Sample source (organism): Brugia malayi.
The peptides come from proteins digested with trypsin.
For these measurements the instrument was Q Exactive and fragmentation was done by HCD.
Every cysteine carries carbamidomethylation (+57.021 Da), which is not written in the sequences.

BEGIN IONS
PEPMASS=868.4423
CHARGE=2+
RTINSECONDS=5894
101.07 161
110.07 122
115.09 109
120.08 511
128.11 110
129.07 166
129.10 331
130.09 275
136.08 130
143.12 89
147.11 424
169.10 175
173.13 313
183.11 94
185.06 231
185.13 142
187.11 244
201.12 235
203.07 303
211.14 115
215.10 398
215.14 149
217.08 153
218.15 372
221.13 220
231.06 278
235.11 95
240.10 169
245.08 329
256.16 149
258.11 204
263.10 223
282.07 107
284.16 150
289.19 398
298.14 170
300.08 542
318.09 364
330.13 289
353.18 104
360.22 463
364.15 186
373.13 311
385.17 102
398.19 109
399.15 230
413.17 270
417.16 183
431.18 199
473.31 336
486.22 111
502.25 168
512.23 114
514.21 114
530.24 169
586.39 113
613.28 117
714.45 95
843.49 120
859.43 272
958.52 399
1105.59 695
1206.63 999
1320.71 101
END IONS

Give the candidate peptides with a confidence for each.
* VDDSLTFDEQILAAAK, probability 99%

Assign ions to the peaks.
101.07: immonium Q, 120.08: immonium F, 129.10: y1-H2O, 130.09: y1-NH3, 147.11: y1, 185.06: DS-H2O internal, 185.13: LA internal, 187.11: a2, 201.12: y2-NH3, 203.07: DS internal, 215.10: b2, 215.14: LT internal, 217.08: DE-CO internal, 218.15: y2, 231.06: DD internal, 235.11: FD-CO internal, 240.10: EQ-H2O internal, 245.08: DE internal, 256.16: LAA internal, 258.11: EQ internal, 263.10: FD internal, 289.19: y3, 300.08: DDS-H2O internal, 318.09: DDS internal, 330.13: b3, 360.22: y4, 364.15: TFD internal, 373.13: DEQ internal, 399.15: b4-H2O, 417.16: b4, 431.18: DDSL internal, 473.31: y5, 486.22: DEQI internal, 502.25: a5, 512.23: b5-H2O, 530.24: b5, 586.39: y6, 613.28: b6-H2O, 714.45: y7, 843.49: y8, 859.43: prec-H2O++, 958.52: y9, 1105.59: y10, 1206.63: y11

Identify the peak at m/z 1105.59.
The ion y10 accounts for m/z 1105.59: the last 10 residues (FDEQILAAAK), charge 1+.

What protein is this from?
BMA-TLN-1, isoform a (bma-tln-1, A0A0J9Y905), residues 2340 to 2355; number of other genes with the same peptide: 1.

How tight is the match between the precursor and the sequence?
The deviation from the calculated m/z of 868.4411 is +1.4 ppm.

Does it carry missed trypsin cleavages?
No.